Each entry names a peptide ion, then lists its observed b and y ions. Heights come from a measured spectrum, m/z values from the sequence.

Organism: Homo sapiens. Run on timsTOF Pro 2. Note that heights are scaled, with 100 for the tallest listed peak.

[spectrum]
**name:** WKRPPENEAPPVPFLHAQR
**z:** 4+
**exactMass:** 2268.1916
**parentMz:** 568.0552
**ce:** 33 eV
m/z | height | assignment
:-: | :-: | :-:
374.2146 | 41 | y3
434.7430 | 68 | y7(2+)
454.7405 | 96 | b7(2+)
484.2773 | 50 | y8(2+)
511.2736 | 39 | y4
519.2618 | 50 | b8(2+)
532.8036 | 45 | y9(2+)
554.7803 | 100 | b9(2+)
568.3354 | 56 | b4
581.3300 | 51 | y10(2+)
603.3067 | 61 | b10(2+)
624.3576 | 73 | y5
651.8331 | 60 | b11(2+)
771.4260 | 76 | y6
794.4308 | 49 | b6
868.4788 | 54 | y7
1064.6000 | 36 | y9
1108.5535 | 33 | b9

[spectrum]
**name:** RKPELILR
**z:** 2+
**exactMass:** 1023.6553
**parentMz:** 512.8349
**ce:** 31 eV
m/z | height | assignment
:-: | :-: | :-:
401.2871 | 73 | y3
511.2987 | 83 | b4
624.3828 | 59 | b5
643.4138 | 54 | y5
737.4669 | 24 | b6
740.4665 | 58 | y6
850.5509 | 100 | b7
868.5615 | 61 | y7

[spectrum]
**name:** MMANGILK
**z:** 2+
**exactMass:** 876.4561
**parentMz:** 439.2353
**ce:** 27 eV
m/z | height | assignment
:-: | :-: | :-:
260.1969 | 25 | y2
263.0883 | 9 | b2
373.2809 | 26 | y3
430.3024 | 18 | y4
505.1898 | 18 | b5
544.3453 | 20 | y5
615.3824 | 97 | y6
618.2738 | 14 | b6
746.4229 | 100 | y7

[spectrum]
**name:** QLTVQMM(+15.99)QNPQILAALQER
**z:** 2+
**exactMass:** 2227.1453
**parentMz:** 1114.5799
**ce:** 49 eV
m/z | height | assignment
:-: | :-: | :-:
545.3042 | 37 | y4
616.3413 | 100 | y5
687.3784 | 56 | y6
800.4625 | 35 | y7
848.4005 | 60 | b7
913.5466 | 29 | y8
1041.6051 | 15 | y9
1090.5020 | 56 | b9
1138.6578 | 55 | y10
1252.7008 | 6 | y11

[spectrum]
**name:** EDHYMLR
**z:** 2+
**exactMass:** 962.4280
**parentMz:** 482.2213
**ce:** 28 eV
m/z | height | assignment
:-: | :-: | :-:
288.2030 | 47 | y2
382.1357 | 42 | b3
419.2435 | 53 | y3
545.1990 | 33 | b4
582.3068 | 100 | y4
676.2396 | 41 | b5
719.3657 | 50 | y5

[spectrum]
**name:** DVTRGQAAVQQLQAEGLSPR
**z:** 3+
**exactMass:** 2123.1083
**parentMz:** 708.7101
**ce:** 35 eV
m/z | height | assignment
:-: | :-: | :-:
359.2037 | 50 | y3
364.6879 | 68 | b7(2+)
472.2878 | 43 | y4
529.3093 | 47 | y5
549.7988 | 50 | y10(2+)
577.7993 | 75 | b11(2+)
634.3413 | 53 | b12(2+)
657.3315 | 55 | b6
658.3519 | 52 | y6
729.3890 | 97 | y7
734.3994 | 16 | y14(2+)
799.4057 | 54 | b8
826.9212 | 77 | b16(2+)
857.4476 | 100 | y8
898.4741 | 69 | b9
970.5316 | 64 | y9
1026.5327 | 37 | b10
1098.5902 | 48 | y10
1154.5913 | 37 | b11
1267.6753 | 11 | b12

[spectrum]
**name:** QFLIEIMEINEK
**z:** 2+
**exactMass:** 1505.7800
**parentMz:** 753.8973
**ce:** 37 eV
m/z | height | assignment
:-: | :-: | :-:
276.1343 | 51 | b2
389.2183 | 76 | b3
390.1983 | 100 | y3
763.3655 | 35 | y6
875.4695 | 59 | b7
876.4495 | 79 | y7
1005.4921 | 56 | y8
1118.5762 | 44 | y9

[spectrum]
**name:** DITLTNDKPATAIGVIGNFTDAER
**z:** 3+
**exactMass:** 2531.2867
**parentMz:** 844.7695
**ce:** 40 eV
m/z | height | assignment
:-: | :-: | :-:
375.1987 | 54 | y3
426.6960 | 43 | y7(2+)
443.2500 | 46 | b4
490.2256 | 32 | y4
544.2977 | 26 | b5
591.2733 | 38 | y5
621.3223 | 44 | b12(2+)
646.3357 | 41 | y12(2+)
677.8643 | 69 | b13(2+)
706.3750 | 52 | b14(2+)
738.3417 | 27 | y6
773.3676 | 18 | b7
812.4512 | 55 | b16(2+)
852.3846 | 4 | y7
901.4625 | 30 | b8
909.4061 | 100 | y8
971.5176 | 26 | b19(2+)
998.5153 | 27 | b9
1022.4902 | 38 | y9
1045.5293 | 44 | y20(2+)
1069.5524 | 28 | b10
1121.5586 | 22 | y10
1152.5951 | 47 | y22(2+)
1170.6001 | 26 | b11
1178.5801 | 46 | y11
1179.5948 | 39 | b23(2+)
1241.6372 | 49 | b12
1291.6641 | 26 | y12
1411.7428 | 28 | b14
1510.8112 | 27 | b15

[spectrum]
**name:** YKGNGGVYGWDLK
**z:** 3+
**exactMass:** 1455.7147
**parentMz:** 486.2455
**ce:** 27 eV
m/z | height | assignment
:-: | :-: | :-:
375.2238 | 70 | y3
561.3031 | 95 | y4
577.2729 | 79 | b6
618.3246 | 100 | y5
676.3413 | 55 | b7
781.3879 | 71 | y6
896.4261 | 34 | b9
994.4993 | 77 | y9